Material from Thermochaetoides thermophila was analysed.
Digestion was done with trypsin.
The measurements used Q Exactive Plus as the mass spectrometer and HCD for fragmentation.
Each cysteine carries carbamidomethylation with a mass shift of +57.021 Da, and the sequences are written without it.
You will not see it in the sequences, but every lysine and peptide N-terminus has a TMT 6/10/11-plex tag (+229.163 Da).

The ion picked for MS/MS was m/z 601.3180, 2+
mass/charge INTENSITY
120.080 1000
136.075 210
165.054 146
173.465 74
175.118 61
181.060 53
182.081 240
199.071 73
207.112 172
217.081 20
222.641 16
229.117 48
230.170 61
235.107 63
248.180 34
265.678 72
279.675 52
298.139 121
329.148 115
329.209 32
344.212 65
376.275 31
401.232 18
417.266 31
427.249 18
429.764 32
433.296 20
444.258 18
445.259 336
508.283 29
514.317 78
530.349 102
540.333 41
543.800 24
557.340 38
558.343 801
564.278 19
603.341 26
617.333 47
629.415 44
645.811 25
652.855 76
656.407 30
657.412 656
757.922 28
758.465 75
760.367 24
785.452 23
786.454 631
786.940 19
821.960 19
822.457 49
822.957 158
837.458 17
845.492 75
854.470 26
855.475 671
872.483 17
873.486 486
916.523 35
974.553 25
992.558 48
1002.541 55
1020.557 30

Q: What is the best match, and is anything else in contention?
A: NTIVESFY
Reliability: confident, 99%
Other candidates: -

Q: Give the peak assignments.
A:
120.080,Imm-F
136.075,Imm-Y
182.081,y1
199.071,int. ES-H2O
207.112,int. SF-CO
217.081,int. ES
229.117,int. VE
230.170,whole tag
235.107,int. SF
329.148,y2
344.212,b1
417.266,a2
427.249,b2-H2O
445.259,b2
530.349,a3
540.333,b3-H2O
558.343,b3
629.415,a4
657.412,b4
786.454,b5
845.492,a6
855.475,b6-H2O
873.486,b6
992.558,a7
1002.541,b7-H2O
1020.557,b7

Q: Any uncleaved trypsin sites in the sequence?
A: Zero.

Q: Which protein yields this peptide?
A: Eukaryotic translation initiation factor 6 (TIF6, G0S683, Chaetomium thermophilum), residues 239 to 246.

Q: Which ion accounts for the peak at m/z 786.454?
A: The peak at m/z 786.454 belongs to b5, i.e. the first 5 residues (NTIVE), charge 1+.

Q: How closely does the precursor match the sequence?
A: Calculated m/z 601.3187 implies an error of -1.2 ppm.